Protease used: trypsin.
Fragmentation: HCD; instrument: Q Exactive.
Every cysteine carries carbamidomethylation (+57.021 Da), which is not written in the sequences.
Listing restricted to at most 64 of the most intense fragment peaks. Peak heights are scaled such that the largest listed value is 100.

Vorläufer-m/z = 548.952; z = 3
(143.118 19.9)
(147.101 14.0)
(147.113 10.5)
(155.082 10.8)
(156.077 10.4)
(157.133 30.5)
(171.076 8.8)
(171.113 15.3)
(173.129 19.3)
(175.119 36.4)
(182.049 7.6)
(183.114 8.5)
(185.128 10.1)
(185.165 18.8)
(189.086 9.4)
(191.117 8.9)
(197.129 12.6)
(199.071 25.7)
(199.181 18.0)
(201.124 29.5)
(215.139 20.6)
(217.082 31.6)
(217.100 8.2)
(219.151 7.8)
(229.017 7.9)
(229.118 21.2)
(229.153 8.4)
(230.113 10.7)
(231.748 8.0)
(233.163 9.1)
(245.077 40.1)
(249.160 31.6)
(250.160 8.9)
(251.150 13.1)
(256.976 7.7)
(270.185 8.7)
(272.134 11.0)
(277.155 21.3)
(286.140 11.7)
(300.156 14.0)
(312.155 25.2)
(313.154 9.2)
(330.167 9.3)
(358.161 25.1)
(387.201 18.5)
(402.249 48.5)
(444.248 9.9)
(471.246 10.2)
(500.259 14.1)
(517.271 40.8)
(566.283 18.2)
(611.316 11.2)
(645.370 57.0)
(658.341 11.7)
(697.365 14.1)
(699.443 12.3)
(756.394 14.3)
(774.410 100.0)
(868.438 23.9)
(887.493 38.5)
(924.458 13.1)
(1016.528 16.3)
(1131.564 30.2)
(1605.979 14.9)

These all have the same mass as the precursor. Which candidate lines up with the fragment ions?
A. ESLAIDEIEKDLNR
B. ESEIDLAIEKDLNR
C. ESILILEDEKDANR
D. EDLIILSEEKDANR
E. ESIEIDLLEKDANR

A
Matching the b and y ions to the spectrum gives 13 for A, 8 for B, 4 for C, 4 for D and 4 for E.

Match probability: 99%
Annotation:
157.133  LA-CO internal
173.129  SL-CO internal
175.119  y1
183.114  SL-H2O internal
185.128  LA internal
189.086  a2
199.071  b2-H2O
201.124  SL internal
217.082  b2
229.118  ID internal
245.077  DE internal
272.134  y2-NH3
300.156  AID internal
312.155  b3-H2O
330.167  b3
358.161  IDE internal
402.249  y3
444.248  y7 2+
471.246  IDEI internal
500.259  y8-NH3 2+
517.271  y4
566.283  y9 2+
645.370  y5
658.341  y11 2+
756.394  y6-H2O
774.410  y6
887.493  y7
1016.528  y8
1131.564  y9